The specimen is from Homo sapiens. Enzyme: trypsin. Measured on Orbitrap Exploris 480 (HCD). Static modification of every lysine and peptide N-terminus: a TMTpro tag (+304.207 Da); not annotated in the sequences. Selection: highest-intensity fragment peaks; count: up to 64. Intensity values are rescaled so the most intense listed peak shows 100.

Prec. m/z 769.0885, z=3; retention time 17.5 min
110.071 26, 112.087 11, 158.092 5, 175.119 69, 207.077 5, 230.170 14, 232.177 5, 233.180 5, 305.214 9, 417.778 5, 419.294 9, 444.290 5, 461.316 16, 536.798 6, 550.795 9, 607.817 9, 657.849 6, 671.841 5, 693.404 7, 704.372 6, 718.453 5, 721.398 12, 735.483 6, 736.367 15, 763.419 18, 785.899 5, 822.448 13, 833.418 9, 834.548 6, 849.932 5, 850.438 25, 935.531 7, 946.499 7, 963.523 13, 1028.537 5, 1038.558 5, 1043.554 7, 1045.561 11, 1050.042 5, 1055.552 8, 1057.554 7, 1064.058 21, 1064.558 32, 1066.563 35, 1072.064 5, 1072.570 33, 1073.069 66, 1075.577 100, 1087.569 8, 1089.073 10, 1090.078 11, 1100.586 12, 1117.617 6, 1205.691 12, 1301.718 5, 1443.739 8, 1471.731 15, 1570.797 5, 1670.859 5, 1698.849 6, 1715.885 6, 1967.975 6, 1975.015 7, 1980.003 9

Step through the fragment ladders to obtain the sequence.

The neutral mass of the precursor (m/z 769.0885, 3+) is 2304.244 Da.

Reading the y ions from the C-terminus, with water plus a proton (19.018) as the start:
y1 175.119: +156.101 = R
y3 735.483: +560.364 = a gap that may be K(+304.21) + Q (this step gives no order)
y4 834.548: +99.065 = V
y? 1205.691: +371.143 = unidentified residues
Mass difference, last y ion to MH+: 1099.56 = unidentified residues

b series, N-terminal end first, starting from the mass of a proton (1.007):
b1 461.316: +460.309 = R with the terminal +304.21
b3 721.398: +260.082 = a gap that may be E + M (this step gives no order)
b4 850.438: +129.040 = E
b5 963.523: +113.085 = L/I
b6 1100.586: +137.063 = H
b? 1471.731: +371.145 = unidentified residues
b? 1570.797: +99.066 = V
b? 1698.849: +128.052 = Q
(MH+ - H2O) less the final b ion: 588.39 = a gap that may be K(+304.21) + R (this step gives no order)

The complement of y 175.119 lies 432.29 from b 1698.849: K(+304.21)

From these steps alone: R[gap 260.082]ELH[gap 371.145]VQKR. Read L as L or I.

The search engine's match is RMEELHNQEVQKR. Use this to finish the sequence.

260.082 = ME (calculated 260.083)
371.145 = NQE (calculated 371.144)
The peptide's calculated mass is 2304.262 Da.

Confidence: almost certain
Fragment matches:
110.071 immonium H
112.087 immonium R-NH3
158.092 y1-NH3+
175.119 y1+
305.214 cleaved tag
417.778 y4++
461.316 b1+
550.795 b6++
607.817 b7++
671.841 b8++
693.404 a3+
704.372 b3-NH3+
718.453 y3-NH3+
721.398 b3+
735.483 y3+
736.367 b9++
763.419 p-NH3+++
785.899 b10++
822.448 a4+
833.418 b4-NH3+
834.548 y4+
849.932 b11++
850.438 b4+
935.531 a5+
946.499 b5-NH3+
963.523 b5+
1100.586 b6+
1205.691 y7+
1443.739 a9+
1471.731 b9+
1570.797 b10+
1670.859 a11+
1698.849 b11+